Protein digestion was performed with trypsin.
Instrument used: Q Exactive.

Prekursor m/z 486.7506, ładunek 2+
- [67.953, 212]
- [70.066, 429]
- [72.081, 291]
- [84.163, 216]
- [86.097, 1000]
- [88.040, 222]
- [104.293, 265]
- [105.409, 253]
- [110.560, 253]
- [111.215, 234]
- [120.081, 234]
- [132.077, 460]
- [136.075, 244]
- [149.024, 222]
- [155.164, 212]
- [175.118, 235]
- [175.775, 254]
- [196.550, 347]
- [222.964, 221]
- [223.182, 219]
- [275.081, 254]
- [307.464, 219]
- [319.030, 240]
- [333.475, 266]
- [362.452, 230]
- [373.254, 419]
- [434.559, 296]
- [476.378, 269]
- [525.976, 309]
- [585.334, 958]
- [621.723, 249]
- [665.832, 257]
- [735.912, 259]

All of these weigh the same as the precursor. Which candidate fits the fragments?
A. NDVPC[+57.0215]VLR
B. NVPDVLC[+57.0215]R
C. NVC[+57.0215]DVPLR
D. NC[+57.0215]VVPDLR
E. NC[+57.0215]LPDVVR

E, sequence NC[+57.0215]LPDVVR.

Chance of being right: 0.95
Interpreted peaks: 175.118 is y1, 373.254 is y3, 585.334 is y5, 275.081 is b2, 70.066 is immonium P, 72.081 is immonium V, 86.097 is immonium L/I, 88.040 is immonium D